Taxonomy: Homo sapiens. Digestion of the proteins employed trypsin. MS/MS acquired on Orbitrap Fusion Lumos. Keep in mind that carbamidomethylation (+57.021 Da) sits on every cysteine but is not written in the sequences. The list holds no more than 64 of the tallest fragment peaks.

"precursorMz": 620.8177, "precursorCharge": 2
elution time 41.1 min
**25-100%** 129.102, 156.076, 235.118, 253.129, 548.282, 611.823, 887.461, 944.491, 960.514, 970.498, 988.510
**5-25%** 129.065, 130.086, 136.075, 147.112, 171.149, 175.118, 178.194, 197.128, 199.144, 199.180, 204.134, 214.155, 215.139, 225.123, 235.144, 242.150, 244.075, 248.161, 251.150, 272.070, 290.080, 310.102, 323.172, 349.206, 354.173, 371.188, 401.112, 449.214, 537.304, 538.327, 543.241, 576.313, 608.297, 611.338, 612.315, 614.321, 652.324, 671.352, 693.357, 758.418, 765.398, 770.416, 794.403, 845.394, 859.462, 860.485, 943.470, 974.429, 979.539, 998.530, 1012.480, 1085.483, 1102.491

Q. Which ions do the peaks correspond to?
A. 136.075 -> immonium Y, 156.076 -> y1, 235.118 -> y2-18, 253.129 -> y2, 323.172 -> b5^2, 354.173 -> y3, 449.214 -> b3, 548.282 -> b4, 693.357 -> y6, 758.418 -> b6, 859.462 -> a7, 887.461 -> b7, 960.514 -> a8, 970.498 -> b8-18, 988.510 -> b8

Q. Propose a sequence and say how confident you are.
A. RYEVPLETPH
Confidence in the match: 99%

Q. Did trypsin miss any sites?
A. Total missed: 1 (after R1).

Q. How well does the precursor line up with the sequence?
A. Calculation gives m/z 620.8197, hence an error of -3.2 ppm.

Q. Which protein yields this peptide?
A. Lysosomal alpha-glucosidase (GAA, P10253), residues 190 to 199.